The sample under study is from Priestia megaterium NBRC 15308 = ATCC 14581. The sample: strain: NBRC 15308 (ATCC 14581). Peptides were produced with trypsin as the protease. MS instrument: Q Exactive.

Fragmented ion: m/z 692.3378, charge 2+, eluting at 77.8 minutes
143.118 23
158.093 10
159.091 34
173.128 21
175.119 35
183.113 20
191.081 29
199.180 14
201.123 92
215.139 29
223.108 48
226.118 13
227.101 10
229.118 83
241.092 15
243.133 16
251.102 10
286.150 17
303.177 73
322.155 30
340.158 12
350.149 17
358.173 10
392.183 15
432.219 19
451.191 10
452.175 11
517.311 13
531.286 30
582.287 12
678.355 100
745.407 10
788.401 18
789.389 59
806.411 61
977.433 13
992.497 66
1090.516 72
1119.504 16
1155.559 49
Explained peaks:
ion	m/z
y1+ +R	175.119
y2+ +Q	303.177
y3+ +E	432.219
y4+ +V	531.286
y5+ +F	678.355
y6+ +Q	806.411
y7+ +W	992.497
y8+ +Y	1155.559
b2+ +VE	229.118
b3+ +Y	392.183
y1-NH3+	158.093
y2-NH3+	286.150
y6-H2O+	788.401
y6-NH3+	789.389
a2+	201.123
YW-CO internal	322.155
YW internal	350.149
imm W	159.091
What it could be:
1. VEYWQFVEQR (0.99)
Modified residues: none | Formula: C65H90N16O18 | Precursor error: -0.6 ppm | Bonds covered: 8 of 9 | Neutral mass: 1382.661 Da | Order not shown by the fragments: V1-E2